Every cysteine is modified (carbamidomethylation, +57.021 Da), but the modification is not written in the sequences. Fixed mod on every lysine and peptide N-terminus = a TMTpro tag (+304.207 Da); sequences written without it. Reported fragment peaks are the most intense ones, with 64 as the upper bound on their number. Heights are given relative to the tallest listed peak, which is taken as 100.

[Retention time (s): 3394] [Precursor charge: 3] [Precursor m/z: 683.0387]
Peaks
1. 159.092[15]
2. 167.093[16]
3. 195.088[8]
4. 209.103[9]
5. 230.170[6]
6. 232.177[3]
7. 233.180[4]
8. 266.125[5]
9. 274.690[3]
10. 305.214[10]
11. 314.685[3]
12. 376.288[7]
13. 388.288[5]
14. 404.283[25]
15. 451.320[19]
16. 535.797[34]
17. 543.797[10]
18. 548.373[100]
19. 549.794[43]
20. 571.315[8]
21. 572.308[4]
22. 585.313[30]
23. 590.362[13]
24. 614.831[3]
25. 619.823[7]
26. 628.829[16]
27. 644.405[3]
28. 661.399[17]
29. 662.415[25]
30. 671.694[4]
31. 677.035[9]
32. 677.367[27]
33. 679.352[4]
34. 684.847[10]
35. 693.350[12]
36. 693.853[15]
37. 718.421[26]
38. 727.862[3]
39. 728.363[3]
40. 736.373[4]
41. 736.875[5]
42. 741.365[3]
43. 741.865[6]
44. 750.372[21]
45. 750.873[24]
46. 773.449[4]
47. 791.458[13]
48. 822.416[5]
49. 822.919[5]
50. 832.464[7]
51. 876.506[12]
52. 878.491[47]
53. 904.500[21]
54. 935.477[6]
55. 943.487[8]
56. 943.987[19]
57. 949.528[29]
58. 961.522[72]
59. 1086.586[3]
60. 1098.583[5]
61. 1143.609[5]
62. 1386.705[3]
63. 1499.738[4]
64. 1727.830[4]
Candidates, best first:
- VWAGWGHASENPK 99%
Modified residues: only the fixed ones | Chemical formula: C82[13C]14H141N21[15N]4O24 | Calculated mass: 2046.0932 Da | Precursor mass error: +0.5 ppm | Share of listed intensity explained: 85% | Bond coverage: 12 of 12 | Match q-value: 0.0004 | Observed mass: 2046.094 Da | Peptide ends: one end was not made by the enzyme
Annotated peaks: 548.373 y2; 961.522 b6; 878.491 y5; 549.794 b7++; 585.313 b8++; 949.528 y6; 677.367 prec-NH3+++; 718.421 b4; 662.415 y3; 404.283 b1; 750.873 b11++ isotope; 750.372 b11++; 904.500 b5; 451.320 y1; 661.399 b3; 167.093 int GH-CO; 628.829 b9++; 159.092 immonium W; 693.853 y10++; 791.458 y4; 590.362 b2; 693.350 b10++; 876.506 a5; 305.214 whole tag; 684.847 y10-H2O++; 543.797 y7++; 209.103 int HA; 677.035 prec-H2O+++; 195.088 int GH; 376.288 a1; 619.823 b9-H2O++; 741.865 b11-NH3++; 822.919 y12++ isotope; 266.125 int GHA; 1098.583 b7; 822.416 y12++; 1143.609 y8; 1499.738 b11; 773.449 y4-H2O; 572.308 y8++; 1086.586 y7; 274.690 y2++; 741.365 b11-H2O++; 1386.705 y10; 644.405 y3-H2O

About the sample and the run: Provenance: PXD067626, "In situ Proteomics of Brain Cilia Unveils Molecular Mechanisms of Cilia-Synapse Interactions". Sampled organism(s): Mus musculus. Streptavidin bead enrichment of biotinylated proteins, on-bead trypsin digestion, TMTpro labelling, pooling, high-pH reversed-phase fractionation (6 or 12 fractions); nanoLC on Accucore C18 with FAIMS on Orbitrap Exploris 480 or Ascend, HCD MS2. The sample: extract: streptavidin-enriched biotinylated proteins; fraction: fraction 10. Protease: trypsin. The fragments were produced by HCD.